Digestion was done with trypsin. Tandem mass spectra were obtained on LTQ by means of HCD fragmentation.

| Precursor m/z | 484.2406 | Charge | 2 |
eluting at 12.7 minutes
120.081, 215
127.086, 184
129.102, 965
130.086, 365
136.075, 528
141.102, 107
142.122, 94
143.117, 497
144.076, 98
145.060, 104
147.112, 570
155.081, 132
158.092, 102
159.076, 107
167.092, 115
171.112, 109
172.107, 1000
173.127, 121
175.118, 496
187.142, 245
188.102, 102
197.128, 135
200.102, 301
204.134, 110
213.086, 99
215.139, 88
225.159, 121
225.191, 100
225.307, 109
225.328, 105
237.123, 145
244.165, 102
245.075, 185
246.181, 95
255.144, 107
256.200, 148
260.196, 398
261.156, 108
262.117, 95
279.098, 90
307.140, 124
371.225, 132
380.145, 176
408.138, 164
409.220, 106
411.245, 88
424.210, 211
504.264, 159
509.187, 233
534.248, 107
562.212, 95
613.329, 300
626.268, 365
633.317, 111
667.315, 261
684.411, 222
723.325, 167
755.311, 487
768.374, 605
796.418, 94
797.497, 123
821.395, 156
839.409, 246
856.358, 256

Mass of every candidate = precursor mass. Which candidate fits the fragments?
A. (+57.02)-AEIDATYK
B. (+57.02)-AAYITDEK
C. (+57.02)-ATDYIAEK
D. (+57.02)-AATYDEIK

Chosen: D ((+57.02)-AATYDEIK).

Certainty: fairly confident
Peaks accounted for: 129.102 = y1-H2O, 130.086 = y1-NH3, 136.075 = immonium Y, 147.112 = y1, 172.107 = a2, 200.102 = b2, 260.196 = y2, 371.225 = y3-H2O, 380.145 = TYD internal, 408.138 = YDE internal, 504.264 = y4, 509.187 = TYDE internal, 768.374 = y6, 821.395 = y7-H2O, 839.409 = y7